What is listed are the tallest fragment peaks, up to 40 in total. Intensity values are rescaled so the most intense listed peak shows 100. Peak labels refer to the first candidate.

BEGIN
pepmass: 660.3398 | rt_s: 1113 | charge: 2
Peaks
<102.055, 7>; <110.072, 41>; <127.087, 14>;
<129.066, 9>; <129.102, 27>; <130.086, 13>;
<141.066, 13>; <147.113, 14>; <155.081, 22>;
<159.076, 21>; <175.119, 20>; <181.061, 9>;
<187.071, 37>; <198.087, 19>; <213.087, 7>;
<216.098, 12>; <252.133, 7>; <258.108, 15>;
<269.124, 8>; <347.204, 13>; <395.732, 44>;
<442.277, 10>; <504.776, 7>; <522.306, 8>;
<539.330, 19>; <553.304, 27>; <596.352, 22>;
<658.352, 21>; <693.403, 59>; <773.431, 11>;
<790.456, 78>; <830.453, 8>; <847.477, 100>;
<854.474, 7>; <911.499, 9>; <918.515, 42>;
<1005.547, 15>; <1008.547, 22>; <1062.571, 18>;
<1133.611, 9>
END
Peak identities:
175.119  y1 +R
442.277  y4 +PGL
539.330  y5 +P
596.352  y6 +G
693.403  y7 +P
347.204  y7^2+
790.456  y8 +P
395.732  y8^2+
847.477  y9 +G
918.515  y10 +A
1005.547  y11 +S
1062.571  y12 +G
1133.611  y13 +A
187.071  b2 +GE
258.108  b3 +A
522.306  y5-NH3
773.431  y8-NH3
830.453  y9-NH3
159.076  a2
127.087  int. GP-CO
129.066  int. AG
155.081  int. GP
198.087  int. AGS-H2O
216.098  int. AGS
252.133  int. GPP
102.055  immonium E
Proposed peptide: GEAGSAGPPGPPGLR
Match probability: 99%
Next best: none in contention
Calculated mass: 1318.6630 Da
Bond coverage: 11 of 14
Protein: Collagen alpha-2(I) chain (COL1A2, P08123)
Species: Homo sapiens
Stretches of unproven order: G1-E2, P12-L14

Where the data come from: The sample material stems from Homo sapiens. Proteome profiling of primary human endothelial cells and fibroblasts stimulated with interleukin 1-beta, fractionated into secreted, cytoplasmic and nuclear proteins, to define cell type-specific inflammatory signatures. This dataset holds the secreted proteins (supernatant) of untreated dermal fibroblasts, in three biological replicates, each injected twice. Recorded for this sample: strain: normal human dermal fibroblasts (primary); material: cell culture supernatant (secreted proteins); treatment: untreated control; method: label-free DDA, Q Exactive. Fragmented by HCD.